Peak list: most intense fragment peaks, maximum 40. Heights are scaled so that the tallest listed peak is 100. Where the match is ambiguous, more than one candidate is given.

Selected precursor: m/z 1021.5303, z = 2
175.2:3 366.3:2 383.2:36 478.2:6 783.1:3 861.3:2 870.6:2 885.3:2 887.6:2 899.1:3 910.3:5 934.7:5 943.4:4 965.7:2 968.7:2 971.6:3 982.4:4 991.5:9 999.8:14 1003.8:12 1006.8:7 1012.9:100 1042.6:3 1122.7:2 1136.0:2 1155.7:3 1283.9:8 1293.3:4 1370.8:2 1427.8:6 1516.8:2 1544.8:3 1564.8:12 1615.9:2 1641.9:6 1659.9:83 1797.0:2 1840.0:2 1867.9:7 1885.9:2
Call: SSFRHGSKLATASTIDHAR
Confidence: 99%
Elemental formula: C86H140N30O28
Share of listed intensity explained: 76%
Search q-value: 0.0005
Organism: Pogona vitticeps
Neutral mass: 2041.046 Da
Residues the ladder does not order: S1-R4, T11-I15, A18-R19
Explained peaks: 383.2 = y3, 971.6 = y9, 1042.6 = y10, 1283.9 = y12, 1370.8 = y13, 1427.8 = y14, 1564.8 = y15, 783.1 = y15^2, 478.2 = b4, 887.6 = b8, 1544.8 = b15, 1659.9 = b16, 1797.0 = b17, 899.1 = b17^2, 366.3 = y3-NH3, 982.4 = b9-H2O, 1641.9 = b16-H2O, 1516.8 = a15, 1840.0 = a18, 1012.9 = precursor-H2O^2

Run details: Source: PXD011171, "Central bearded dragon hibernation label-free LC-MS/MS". Source species: Pogona vitticeps. Protein cleavage by trypsin. The data come from Orbitrap Fusion Lumos. MS2 resolution: low (0.5 m/z tolerance).